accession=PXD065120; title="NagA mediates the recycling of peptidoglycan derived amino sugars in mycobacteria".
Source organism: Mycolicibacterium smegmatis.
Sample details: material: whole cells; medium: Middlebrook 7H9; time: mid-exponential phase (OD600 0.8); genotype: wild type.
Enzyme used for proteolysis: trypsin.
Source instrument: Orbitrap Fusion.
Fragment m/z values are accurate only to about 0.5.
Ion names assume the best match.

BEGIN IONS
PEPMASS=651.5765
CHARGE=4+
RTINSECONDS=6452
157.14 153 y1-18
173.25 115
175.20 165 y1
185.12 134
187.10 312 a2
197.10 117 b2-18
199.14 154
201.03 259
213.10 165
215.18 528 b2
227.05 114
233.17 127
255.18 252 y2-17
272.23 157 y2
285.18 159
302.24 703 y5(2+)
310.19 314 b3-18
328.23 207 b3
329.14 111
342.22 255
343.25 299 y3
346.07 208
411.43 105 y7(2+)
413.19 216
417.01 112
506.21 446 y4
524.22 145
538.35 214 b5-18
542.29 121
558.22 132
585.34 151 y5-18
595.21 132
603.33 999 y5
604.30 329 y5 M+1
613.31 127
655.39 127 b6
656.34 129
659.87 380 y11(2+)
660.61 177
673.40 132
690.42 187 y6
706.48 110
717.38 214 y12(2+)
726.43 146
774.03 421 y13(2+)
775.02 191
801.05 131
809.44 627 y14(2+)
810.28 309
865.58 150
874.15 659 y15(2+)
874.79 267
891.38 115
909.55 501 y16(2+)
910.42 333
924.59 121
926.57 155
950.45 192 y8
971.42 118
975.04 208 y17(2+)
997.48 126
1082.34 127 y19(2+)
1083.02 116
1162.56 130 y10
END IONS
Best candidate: LTILDVMAEAIDRPDEMSPYAPR (99%)
PTMs: none | Monoisotopic mass: 2602.2771 Da | Intensity explained: 62% | Backbone bonds with an ion: 19 of 22 | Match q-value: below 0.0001 | Protein: Polyribonucleotide nucleotidyltransferase (pnp, A0QVQ5) | Location: 571-593 | Protein's organism: Mycolicibacterium smegmatis